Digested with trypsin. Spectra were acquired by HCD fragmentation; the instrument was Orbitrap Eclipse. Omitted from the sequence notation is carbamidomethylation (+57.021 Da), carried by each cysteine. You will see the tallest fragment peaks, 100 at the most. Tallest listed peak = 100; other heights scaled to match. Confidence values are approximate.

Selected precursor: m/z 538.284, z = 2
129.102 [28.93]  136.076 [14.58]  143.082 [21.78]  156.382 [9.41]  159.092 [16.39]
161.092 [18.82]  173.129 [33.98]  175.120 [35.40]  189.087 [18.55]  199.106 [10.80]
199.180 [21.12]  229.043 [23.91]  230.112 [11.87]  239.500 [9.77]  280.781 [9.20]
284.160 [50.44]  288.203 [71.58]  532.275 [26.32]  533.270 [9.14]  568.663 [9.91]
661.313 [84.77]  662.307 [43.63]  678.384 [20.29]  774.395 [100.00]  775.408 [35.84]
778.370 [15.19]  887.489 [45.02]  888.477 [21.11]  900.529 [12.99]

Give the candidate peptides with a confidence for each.
1) STLLEEDIR | high, 99%

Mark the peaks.
y6 774.395, y5 661.313, y2 288.203, b3-H2O 284.160, y7 887.489, y1 175.120, y4 532.275, a2 161.092, b2 189.087

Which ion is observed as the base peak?
At m/z 774.395 the ion is y6, which denotes the last 6 residues (LEEDIR), charge 1+.

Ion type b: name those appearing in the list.
b2.

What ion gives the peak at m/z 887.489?
m/z 887.489 is y7: the last 7 residues (LLEEDIR), charge 1+.

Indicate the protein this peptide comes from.
Spermatogenesis-associated protein 2 (SPATA2, Q9UM82), residues 124 to 132.